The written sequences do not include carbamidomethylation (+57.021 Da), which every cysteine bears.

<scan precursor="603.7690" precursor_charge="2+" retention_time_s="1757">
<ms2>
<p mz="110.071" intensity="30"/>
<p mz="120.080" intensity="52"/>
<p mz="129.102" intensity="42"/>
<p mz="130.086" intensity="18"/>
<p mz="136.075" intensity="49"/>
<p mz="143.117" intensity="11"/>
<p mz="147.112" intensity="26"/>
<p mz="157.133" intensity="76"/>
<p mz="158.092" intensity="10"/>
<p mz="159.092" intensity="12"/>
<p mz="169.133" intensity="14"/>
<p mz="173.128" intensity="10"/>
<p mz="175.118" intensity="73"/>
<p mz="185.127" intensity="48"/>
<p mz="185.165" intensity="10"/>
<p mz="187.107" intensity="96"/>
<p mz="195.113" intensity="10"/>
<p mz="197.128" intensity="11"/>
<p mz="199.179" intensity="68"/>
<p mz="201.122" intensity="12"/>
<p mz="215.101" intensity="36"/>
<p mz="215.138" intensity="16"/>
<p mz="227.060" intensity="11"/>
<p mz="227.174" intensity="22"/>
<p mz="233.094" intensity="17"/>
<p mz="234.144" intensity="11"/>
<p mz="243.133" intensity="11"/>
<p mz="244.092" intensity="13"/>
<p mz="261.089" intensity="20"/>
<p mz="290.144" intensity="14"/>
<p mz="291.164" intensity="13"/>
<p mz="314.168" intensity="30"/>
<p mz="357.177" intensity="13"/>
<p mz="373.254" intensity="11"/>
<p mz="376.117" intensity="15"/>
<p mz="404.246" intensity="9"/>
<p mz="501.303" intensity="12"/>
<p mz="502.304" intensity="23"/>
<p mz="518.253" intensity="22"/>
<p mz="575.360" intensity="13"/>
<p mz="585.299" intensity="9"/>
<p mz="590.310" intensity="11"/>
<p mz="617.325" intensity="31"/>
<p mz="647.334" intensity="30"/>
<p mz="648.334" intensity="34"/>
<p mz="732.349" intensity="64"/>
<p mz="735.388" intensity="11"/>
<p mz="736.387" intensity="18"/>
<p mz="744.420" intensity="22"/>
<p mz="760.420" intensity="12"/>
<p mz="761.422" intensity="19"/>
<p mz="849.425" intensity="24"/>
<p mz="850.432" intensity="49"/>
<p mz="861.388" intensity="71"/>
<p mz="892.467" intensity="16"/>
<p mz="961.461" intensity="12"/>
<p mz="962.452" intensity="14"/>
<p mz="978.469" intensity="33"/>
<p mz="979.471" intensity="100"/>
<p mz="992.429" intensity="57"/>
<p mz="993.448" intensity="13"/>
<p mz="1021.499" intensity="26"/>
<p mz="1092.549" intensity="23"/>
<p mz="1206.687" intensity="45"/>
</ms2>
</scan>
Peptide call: DVMEDVVEDR
Probability: 99%
Runners-up: nothing close
PTMs: none
Monoisotopic mass: 1205.5234 Da
Precursor mass error: +0.0 ppm
Share of listed intensity explained: 28%
Cleavages seen: 7 of 9
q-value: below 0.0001
Source protein: Syntaxin-binding protein 2 (Stxbp2, Q64324)
Organism: Mus musculus
Precursor neutral mass: 1205.523 Da
Assignments: 175.118 y1 +R | 290.144 y2 +D | 518.253 y4 +VE | 617.325 y5 +V | 732.349 y6 +D | 861.388 y7 +E | 992.429 y8 +M | 215.101 b2 +DV | 158.092 y1-NH3 | 187.107 a2 | 376.117 internal MED
Likely interfering peptide: AIEMLGGELGSK (2+, m/z 602.82): 147.112 y1 | 185.127 b2 | 234.144 y2 | 291.164 y3 | 314.168 b3 | 404.246 y4 | 590.310 y6 | 647.334 y7 | 760.420 y8

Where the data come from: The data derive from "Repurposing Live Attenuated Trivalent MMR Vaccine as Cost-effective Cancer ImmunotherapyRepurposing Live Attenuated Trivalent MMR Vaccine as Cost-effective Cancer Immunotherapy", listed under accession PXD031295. Organism(s): Mus musculus. Sample conditions: strain: Hepa 1-6 syngeneic tumor; material: tumor tissue, formalin-fixed paraffin-embedded. Cleaved with trypsin. The instrument was Orbitrap Exploris 480.